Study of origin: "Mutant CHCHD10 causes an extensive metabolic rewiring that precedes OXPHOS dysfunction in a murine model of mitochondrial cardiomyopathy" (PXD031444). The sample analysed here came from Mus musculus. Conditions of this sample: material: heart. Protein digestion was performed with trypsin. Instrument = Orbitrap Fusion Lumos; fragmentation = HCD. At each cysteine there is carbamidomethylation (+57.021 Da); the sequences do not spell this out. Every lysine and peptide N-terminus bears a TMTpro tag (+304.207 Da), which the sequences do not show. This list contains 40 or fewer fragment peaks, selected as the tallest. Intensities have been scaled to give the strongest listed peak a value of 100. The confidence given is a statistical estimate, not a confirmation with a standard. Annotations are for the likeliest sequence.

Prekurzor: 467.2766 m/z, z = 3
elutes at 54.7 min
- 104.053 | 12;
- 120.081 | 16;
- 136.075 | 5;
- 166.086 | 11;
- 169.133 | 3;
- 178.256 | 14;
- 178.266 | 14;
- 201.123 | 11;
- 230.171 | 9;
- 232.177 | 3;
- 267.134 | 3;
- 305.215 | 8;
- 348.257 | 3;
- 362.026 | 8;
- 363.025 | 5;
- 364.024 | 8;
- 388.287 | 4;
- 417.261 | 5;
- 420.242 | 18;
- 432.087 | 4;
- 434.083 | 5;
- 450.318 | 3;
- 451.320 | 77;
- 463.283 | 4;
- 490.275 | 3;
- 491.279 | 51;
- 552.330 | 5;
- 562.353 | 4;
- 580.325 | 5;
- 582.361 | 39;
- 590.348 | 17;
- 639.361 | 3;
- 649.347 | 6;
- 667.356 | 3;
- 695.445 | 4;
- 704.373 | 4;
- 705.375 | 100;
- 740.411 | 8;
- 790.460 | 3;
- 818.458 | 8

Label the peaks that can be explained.
y1 +K at 451.32 | y2 +M at 582.36 | y3 +L at 695.45 | b1 +D at 420.24 | b2 +A at 491.28 | b3 +V at 590.35 | b4 +D at 705.38 | b5 +L at 818.46 | a2 at 463.28 | a3 at 562.35 | a5 at 790.46 | M immonium at 104.05 | tag ion at 305.22

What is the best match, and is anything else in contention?
DAVDLMK
Match confidence: confident
Runners-up: none close

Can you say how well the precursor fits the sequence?
The calculated m/z is 467.2752, so the error is +3.0 ppm.